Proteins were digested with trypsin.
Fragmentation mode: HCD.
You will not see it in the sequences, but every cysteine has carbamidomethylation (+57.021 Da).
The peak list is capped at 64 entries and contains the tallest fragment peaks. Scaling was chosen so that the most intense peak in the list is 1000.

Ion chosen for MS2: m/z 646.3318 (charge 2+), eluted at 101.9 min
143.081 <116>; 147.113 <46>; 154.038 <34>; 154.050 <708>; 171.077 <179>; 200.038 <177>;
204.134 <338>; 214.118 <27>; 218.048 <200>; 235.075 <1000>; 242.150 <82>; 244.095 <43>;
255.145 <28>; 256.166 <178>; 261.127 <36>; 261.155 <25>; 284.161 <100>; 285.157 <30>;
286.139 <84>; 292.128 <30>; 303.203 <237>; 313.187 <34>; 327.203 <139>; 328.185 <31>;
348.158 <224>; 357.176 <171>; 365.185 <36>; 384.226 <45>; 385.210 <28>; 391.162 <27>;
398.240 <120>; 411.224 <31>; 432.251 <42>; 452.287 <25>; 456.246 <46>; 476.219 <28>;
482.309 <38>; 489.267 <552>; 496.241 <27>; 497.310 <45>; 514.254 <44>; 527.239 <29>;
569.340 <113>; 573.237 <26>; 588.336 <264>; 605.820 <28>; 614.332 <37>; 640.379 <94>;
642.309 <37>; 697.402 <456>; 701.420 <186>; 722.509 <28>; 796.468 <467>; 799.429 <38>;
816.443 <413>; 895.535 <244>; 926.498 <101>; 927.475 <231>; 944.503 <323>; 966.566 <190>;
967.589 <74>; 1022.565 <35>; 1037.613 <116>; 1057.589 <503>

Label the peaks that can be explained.
147.113 y1 | 204.134 y2 | 303.203 y3 | 489.267 y5 | 588.336 y6 | 701.420 y7 | 816.443 y8 | 944.503 y9 | 1057.589 y10 | 235.075 b2 | 348.158 b3 | 476.219 b4 | 926.498 y9-H2O | 927.475 y9-NH3 | 171.077 b2-CH4SO | 284.161 b3-CH4SO | 573.237 b5-H2O | 614.332 prec-CH4SO²⁺ | 242.150 int(IQ) | 244.095 int(QD) | 261.127 int(M(+15.99)I) | 286.139 int(VGE) | 328.185 int(DLV) | 357.176 int(IQD) | 385.210 int(DLVG) | 456.246 int(QDLV)

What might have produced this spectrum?
SM(+15.99)IQDLVGEVGK
Confidence in the match: 99%
Other contenders: none found

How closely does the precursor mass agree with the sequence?
Computed m/z 646.3318, giving +0.1 ppm error.

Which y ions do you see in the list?
y1, y2, y3, y5, y6, y7, y8, y9 and y10.

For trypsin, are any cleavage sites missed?
No.